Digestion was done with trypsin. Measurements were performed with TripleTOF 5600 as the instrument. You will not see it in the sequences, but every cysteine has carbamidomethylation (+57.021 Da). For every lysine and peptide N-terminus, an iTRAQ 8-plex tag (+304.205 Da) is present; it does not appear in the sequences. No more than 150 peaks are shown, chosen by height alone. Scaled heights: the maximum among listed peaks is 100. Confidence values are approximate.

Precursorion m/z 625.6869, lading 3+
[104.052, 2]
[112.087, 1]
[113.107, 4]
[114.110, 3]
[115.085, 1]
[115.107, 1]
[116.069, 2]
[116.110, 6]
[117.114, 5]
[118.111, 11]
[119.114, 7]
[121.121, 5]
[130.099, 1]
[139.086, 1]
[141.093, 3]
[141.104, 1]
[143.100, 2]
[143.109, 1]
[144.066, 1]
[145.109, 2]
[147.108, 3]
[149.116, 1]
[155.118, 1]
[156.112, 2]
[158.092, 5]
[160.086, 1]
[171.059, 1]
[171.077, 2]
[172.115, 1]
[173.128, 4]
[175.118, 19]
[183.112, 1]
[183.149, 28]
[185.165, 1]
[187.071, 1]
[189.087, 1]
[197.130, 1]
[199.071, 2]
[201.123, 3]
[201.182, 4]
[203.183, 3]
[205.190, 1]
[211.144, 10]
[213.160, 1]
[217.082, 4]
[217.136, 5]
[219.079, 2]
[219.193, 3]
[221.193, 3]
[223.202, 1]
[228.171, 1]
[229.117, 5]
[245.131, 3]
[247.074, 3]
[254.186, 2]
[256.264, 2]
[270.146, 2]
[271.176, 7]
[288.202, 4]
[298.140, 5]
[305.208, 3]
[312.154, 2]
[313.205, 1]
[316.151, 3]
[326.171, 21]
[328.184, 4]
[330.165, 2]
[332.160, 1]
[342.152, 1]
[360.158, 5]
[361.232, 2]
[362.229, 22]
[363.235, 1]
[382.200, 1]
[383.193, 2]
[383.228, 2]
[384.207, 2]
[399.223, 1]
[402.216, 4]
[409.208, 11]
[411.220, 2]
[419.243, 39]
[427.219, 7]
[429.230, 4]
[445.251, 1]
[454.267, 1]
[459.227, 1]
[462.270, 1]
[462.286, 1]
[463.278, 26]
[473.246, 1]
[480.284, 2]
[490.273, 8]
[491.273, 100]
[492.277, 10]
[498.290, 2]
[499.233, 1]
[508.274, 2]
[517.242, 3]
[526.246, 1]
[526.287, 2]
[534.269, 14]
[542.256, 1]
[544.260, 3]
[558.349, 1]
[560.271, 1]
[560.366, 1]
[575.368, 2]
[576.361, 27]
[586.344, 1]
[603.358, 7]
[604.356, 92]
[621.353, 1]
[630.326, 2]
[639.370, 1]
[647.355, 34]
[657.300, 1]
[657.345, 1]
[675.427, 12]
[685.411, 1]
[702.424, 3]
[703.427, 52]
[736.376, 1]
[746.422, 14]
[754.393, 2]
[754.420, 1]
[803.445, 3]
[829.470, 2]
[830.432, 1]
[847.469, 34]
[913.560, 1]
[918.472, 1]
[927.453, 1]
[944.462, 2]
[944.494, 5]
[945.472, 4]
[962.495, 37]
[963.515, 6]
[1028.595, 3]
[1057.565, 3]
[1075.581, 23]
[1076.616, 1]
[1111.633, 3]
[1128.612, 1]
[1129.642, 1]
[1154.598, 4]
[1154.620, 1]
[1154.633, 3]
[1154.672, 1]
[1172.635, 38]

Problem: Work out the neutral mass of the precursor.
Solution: In daltons, 1874.039, from (m/z − 1.00728) × 3.

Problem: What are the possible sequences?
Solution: GELVPLDTVLDMLR, high

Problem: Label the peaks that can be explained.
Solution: 175.118 = y1, 288.202 = y2, 419.243 = y3, 534.269 = y4, 647.355 = y5, 746.422 = y6, 847.469 = y7, 962.495 = y8, 1075.581 = y9, 1172.635 = y10, 462.270 = y12^3, 362.229 = b1, 491.273 = b2, 604.356 = b3, 703.427 = b4, 913.560 = b6, 1028.595 = b7, 1129.642 = b8, 158.092 = y1-17, 271.176 = y2-17, 402.216 = y3-17, 517.242 = y4-17, 630.326 = y5-17, 829.470 = y7-18, 830.432 = y7-17, 944.494 = y8-18, 945.472 = y8-17, 473.246 = y8-17^2, 1057.565 = y9-18, 1154.620 = y10-18, 586.344 = b3-18, 685.411 = b4-18, 1111.633 = b8-18, 463.278 = a2, 576.361 = a3, 173.128 = internal TV-28, 183.112 = internal TV-18, 183.149 = internal PL-28, 185.165 = internal LV-28, 189.087 = internal DT-28, 197.130 = internal VP, 199.071 = internal DT-18, 201.123 = internal TV, 211.144 = internal PL, 213.160 = internal LV, 217.082 = internal DT, 217.136 = internal ML-28, 219.079 = internal DM-28, 229.117 = internal LD, 245.131 = internal ML, 247.074 = internal DM, 298.140 = internal DTV-18, 312.154 = internal LDT-18, 316.151 = internal DTV, 326.171 = internal PLD, 328.184 = internal VLD, 330.165 = internal LDT, 360.158 = internal LDM, 427.219 = internal PLDT, 429.230 = internal LDTV, 459.227 = internal VLDM, 526.287 = internal PLDTV, 639.370 = internal PLDTVL, 104.052 = Imm-M, 112.087 = Imm-R-17, 113.107 = reporter, 114.110 = reporter, 115.107 = reporter, 116.110 = reporter, 117.114 = reporter, 118.111 = reporter, 119.114 = reporter, 121.121 = reporter, 363.235 = b1 13C, 492.277 = b2 13C